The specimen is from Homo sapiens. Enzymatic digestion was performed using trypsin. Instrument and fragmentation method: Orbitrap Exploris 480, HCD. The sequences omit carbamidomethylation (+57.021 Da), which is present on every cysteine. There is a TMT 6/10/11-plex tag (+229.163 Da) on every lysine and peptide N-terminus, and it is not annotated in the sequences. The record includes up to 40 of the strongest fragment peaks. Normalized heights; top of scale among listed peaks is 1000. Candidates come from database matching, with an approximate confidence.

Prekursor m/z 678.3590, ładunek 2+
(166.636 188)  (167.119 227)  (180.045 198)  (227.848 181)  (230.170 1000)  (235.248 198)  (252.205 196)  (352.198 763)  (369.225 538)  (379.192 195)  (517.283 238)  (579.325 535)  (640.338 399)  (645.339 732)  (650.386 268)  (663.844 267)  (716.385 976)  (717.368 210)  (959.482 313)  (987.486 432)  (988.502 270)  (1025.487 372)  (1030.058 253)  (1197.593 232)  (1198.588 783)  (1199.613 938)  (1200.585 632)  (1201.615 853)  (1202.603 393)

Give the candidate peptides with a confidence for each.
{"TGEQAPSSPPR": "99%"}

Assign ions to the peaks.
y(3) = 369.225, y(6) = 640.338, y(10) = 1025.487, b(3) = 517.283, b(4) = 645.339, b(5) = 716.385, b(8) = 987.486, y(3)-NH3 = 352.198, whole tag = 230.170

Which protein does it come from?
Receptor-type tyrosine-protein phosphatase F (PTPRF, P10586), residues 408 to 418.

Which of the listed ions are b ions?
b3, b4, b5 and b8.

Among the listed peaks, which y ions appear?
y3, y6 and y10.